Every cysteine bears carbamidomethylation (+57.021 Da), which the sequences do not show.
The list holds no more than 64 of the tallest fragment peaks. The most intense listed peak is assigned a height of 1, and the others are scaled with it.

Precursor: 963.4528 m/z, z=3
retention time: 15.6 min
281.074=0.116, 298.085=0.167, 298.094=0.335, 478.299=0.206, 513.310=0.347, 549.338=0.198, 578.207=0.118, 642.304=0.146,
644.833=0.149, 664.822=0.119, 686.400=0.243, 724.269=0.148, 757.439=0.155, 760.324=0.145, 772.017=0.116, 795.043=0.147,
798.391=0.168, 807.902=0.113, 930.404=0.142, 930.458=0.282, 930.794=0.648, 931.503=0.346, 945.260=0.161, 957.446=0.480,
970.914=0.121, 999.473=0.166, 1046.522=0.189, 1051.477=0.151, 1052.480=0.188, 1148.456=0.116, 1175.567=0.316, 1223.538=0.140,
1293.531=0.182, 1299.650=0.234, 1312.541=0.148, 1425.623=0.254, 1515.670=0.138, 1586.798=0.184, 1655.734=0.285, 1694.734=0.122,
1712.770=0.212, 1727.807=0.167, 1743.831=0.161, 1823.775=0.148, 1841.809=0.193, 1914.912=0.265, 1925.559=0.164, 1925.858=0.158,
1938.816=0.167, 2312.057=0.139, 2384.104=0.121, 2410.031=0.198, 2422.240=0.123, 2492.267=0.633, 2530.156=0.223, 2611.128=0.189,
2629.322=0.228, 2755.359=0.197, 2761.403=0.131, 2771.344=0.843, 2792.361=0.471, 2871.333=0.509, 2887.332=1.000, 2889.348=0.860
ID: CHS[Phospho]LDESKKFLSSLEDSSAHAAFLK via the M+1 peak
Posterior probability: 0.75
Could also be: CHSLDES[Phospho]KKFLSSLEDSSAHAAFLK via the M+1 peak (prob. 0.20)
Measured neutral mass: 2887.337 Da (M+1 peak)
Marked peaks, assuming the first:
- b2, 298.094
- y4, 478.299
- y5, 549.338
- y12^2, 644.833
- y6, 686.400
- b6-H3PO4, 724.269
- y7, 757.439
- b14-H3PO4^2, 807.902
- precursor-H3PO4^3, 930.458
- precursor-H3PO4^3 isotope, 930.794
- y9, 931.503
- precursor-NH3^3, 957.446
- y10, 1046.522
- b19-H3PO4^2, 1052.480
- b9-NH3, 1148.456
- y11, 1175.567
- b10, 1312.541
- b11, 1425.623
- b14-H2O, 1694.734
- b14, 1712.770
- b15-H3PO4, 1743.831
- b15-H2O, 1823.775
- b15, 1841.809
- b16-H2O, 1938.816
- b21-H3PO4, 2312.057
- b21, 2410.031
- y23-H3PO4, 2492.267
- b23-H3PO4, 2530.156
- b23-NH3, 2611.128
- y24-H3PO4, 2629.322
- precursor, 2887.332

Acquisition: The sample under study is from Saccharomyces cerevisiae. Anti-HA immunoprecipitation of Whi7-HA, SP3 cleanup, trypsin digestion, TiO2 phosphopeptide enrichment, Evosep One LC, timsTOF Flex ddaPASEF positive mode. Experimental condition: genotype: wild type; method: TiO2 phospho enrichment, timsTOF Flex ddaPASEF. Digestion: trypsin.